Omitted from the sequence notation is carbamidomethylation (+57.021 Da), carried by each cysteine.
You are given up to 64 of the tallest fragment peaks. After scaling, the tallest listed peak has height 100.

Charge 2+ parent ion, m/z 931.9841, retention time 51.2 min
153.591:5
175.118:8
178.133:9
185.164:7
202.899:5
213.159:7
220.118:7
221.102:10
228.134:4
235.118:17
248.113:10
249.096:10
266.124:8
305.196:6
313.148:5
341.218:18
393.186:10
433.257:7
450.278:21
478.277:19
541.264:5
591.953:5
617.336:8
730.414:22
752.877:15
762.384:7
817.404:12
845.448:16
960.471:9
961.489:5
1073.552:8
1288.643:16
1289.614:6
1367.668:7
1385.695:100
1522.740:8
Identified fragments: 175.118 y1 +R; 617.336 y6; 730.414 y7 +I; 845.448 y8 +D; 960.471 y9 +D; 1073.552 y10 +L; 1288.643 y12 +SQ; 1385.695 y13 +P; 1522.740 y14 +H; 213.159 b2 +LV; 341.218 b3 +Q; 478.277 b4 +H; 1367.668 y13-H2O; 752.877 y14-H2O(2+); 817.404 y15-NH3(2+); 185.164 a2; 450.278 a4; 228.134 VQ internal; 235.118 HP internal; 266.124 QH internal; 313.148 PSQ internal
First choice: LVQHPSQLDDIVQAGSR (0.99)
Modified residues: none
Monoisotopic mass: 1861.9646 Da
Intensity explained: 76%
Bonds covered: 10 of 16
Protein's organism: Nitrospira moscoviensis
Precursor neutral mass: 1861.954 Da

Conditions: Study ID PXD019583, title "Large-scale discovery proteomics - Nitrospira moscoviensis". Sampled organism(s): Nitrospira moscoviensis. Experimental condition: run type: fraction series; strain: M-1; genome: NZ_CP011801.1; material: cells; medium: NOB mineral salts medium with nitrite; setting: membrane bioreactor, steady state; extract: soluble protein fraction, high pH reversed-phase fractionated; fraction: high pH fraction 6. Proteins were subjected to digestion with trypsin. What were the spectra measured on? Q Exactive.